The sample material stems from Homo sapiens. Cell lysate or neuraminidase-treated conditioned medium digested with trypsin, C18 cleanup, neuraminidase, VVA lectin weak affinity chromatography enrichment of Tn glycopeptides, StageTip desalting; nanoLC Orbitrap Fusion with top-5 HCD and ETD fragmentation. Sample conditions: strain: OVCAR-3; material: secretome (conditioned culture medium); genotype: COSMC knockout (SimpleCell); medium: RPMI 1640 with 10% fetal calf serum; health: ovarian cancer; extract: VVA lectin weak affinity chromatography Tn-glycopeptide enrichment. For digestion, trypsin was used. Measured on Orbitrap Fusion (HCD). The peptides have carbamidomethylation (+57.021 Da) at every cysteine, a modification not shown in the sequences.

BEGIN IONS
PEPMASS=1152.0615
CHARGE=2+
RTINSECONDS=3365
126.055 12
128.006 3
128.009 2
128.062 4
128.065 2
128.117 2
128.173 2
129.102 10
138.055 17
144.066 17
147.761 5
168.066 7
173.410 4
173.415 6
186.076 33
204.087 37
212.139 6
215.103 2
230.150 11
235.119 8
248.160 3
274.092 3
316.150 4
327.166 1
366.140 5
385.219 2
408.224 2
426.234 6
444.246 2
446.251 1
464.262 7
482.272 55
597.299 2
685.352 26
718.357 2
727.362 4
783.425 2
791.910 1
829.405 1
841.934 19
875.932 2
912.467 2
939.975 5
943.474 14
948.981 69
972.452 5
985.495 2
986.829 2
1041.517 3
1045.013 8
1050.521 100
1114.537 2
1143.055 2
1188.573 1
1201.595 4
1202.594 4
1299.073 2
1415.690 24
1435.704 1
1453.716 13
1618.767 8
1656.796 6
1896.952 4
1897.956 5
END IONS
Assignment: VDTKPLEES(hexnac)ST(hexnac)LDPHTK, 0.45; else VDTKPLEES(hexnac)S(hexnac)TLDPHTK, 0.30; else VDTKPLEESS(hexnac)T(hexnac)LDPHTK, 0.10
The fragments leave the site open.
Protein match: Nidogen-2 (NID2, Q14112)
Location: 350-366
Species: Homo sapiens
Precursor neutral mass: 2302.108 Da
Peak assignments (top candidate):
- y1-H2O, 129.102
- b2, 215.103
- y2-H2O, 230.150
- y2, 248.160
- b3, 316.150
- y3, 385.219
- b4-H2O, 426.234
- b4, 444.246
- y4-H2O, 464.262
- y4, 482.272
- y5, 597.299
- b7, 783.425
- b8, 912.467
- y15^2+, 1045.013
- p-H2O^2+, 1143.055